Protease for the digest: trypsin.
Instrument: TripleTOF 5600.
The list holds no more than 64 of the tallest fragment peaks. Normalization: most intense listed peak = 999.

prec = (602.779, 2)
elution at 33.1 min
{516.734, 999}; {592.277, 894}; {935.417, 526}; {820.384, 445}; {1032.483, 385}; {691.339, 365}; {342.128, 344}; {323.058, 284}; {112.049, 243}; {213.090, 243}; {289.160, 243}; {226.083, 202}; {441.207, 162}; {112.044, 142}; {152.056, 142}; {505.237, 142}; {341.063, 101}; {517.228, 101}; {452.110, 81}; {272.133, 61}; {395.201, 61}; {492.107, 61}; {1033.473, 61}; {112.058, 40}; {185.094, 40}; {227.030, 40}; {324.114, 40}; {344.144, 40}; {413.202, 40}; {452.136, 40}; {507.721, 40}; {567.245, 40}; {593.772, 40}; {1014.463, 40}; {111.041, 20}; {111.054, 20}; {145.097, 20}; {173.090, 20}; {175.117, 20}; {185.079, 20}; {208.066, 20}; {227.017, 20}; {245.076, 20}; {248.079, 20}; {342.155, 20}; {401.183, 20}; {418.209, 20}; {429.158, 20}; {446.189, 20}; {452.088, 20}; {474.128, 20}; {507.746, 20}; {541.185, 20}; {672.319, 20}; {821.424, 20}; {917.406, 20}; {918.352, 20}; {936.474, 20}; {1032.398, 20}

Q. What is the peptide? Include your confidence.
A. ATPDEVSSENR (99%)

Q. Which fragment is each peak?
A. 145.097 a2, 173.090 b2, 175.117 y1, 185.094 int PD-CO, 213.090 int PD, 245.076 int DE, 272.133 y2-NH3, 289.160 y2, 342.128 int PDE, 344.144 int DEV, 401.183 y3-NH3, 418.209 y3, 505.237 y4, 507.721 y9-H2O 2+, 516.734 y9 2+, 592.277 y5, 593.772 prec-H2O 2+, 691.339 y6, 820.384 y7, 917.406 y8-H2O, 935.417 y8, 1014.463 y9-H2O

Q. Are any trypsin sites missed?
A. Zero missed sites.

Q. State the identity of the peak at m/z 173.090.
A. That peak, m/z 173.090, is b2: the first 2 residues (AT), charge 1+.

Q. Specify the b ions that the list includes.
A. b2.